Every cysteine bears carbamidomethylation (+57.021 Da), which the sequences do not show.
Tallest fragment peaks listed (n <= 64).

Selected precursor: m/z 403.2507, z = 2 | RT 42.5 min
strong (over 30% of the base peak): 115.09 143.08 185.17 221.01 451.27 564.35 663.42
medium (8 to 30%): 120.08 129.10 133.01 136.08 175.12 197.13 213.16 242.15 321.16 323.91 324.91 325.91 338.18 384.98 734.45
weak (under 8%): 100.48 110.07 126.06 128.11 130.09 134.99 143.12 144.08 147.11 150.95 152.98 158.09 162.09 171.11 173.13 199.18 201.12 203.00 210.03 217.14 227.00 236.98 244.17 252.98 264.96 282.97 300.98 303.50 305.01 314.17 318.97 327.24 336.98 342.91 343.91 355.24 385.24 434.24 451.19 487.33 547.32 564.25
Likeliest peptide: AAVIIYR
Estimated probability: 80%
Could also be: AAVLLYR (20%)
Mass alone cannot separate the I and L versions.
Observed mass: 804.487 Da
Marked peaks, assuming the first:
115.09 → a2
136.08 → Y immonium
143.08 → b2
143.12 → internal AV-CO
158.09 → y1-NH3
171.11 → internal AV
175.12 → y1
185.17 → internal VI-CO
213.16 → internal VI
242.15 → b3
321.16 → y2-NH3
327.24 → a4
338.18 → y2
355.24 → b4
434.24 → y3-NH3
451.27 → y3
547.32 → y4-NH3
564.35 → y4
663.42 → y5
734.45 → y6

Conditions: The biological source of the sample is Cohnella sp. Sample conditions: strain: 56 VKM B-36720; genome: JAZDQE000000000; material: culture supernatant (secretome); extract: in-gel tryptic digest. Proteins were digested with trypsin. The mass spectrometer used was Q Exactive HF, with HCD as the fragmentation method.